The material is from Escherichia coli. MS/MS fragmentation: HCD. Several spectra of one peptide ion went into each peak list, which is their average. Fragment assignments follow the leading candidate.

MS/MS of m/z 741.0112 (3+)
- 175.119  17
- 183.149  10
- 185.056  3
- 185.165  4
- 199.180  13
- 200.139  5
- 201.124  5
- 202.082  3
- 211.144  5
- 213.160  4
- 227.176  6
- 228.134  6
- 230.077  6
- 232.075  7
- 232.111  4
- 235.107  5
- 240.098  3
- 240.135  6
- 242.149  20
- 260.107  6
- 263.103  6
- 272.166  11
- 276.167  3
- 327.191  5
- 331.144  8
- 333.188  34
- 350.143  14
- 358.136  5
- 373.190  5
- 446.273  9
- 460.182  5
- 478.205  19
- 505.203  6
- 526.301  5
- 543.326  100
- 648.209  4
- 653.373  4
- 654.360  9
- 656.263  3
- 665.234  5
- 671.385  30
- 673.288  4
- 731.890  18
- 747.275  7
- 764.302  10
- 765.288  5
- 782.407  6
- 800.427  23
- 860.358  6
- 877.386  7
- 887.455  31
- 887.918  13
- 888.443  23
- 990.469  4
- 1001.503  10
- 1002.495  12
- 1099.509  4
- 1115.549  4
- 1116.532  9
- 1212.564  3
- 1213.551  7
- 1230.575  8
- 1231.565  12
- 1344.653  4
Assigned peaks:
175.119 → y1 +R
276.167 → y2 +T
333.188 → y3 +G
446.273 → y4 +I
543.326 → y5 +P
272.166 → y5^2
671.385 → y6 +Q
800.427 → y7 +E
887.455 → y8 +S
1001.503 → y9 +N
1116.532 → y10 +N(deam)
1231.565 → y11 +N(deam)
263.103 → b2 +FD
505.203 → b5 +GNA
665.234 → b6 +C(cam)
764.302 → b7 +V
877.386 → b8 +L
990.469 → b9 +L
526.301 → y5-17
653.373 → y6-18
654.360 → y6-17
327.191 → y6-18^2
1099.509 → y10-17
1213.551 → y11-18
648.209 → b6-17
747.275 → b7-17
860.358 → b8-17
235.107 → a2
183.149 → PI-28 internal
185.165 → VL-28 internal
199.180 → LL-28 internal
202.082 → NS internal
211.144 → PI internal
213.160 → VL internal
227.176 → LL internal
230.077 → N(deam)N internal
232.075 → AC(cam) internal
232.111 → C(cam)V-28 internal
260.107 → C(cam)V internal
331.144 → AC(cam)V internal
358.136 → DGNA internal
373.190 → C(cam)VL internal
1002.495 → y9 iso1
Peptide call: FDGNAC(cam)VLLN(deam)N(deam)NSEQPIGTR
How sure: 60%
Lower-ranked matches: FDGNAC(cam)VLLN(deam)NN(deam)SEQPIGTR, 35%
Localization is not certain.
Protein match: Large ribosomal subunit protein uL14 (rplN, P0ADY3)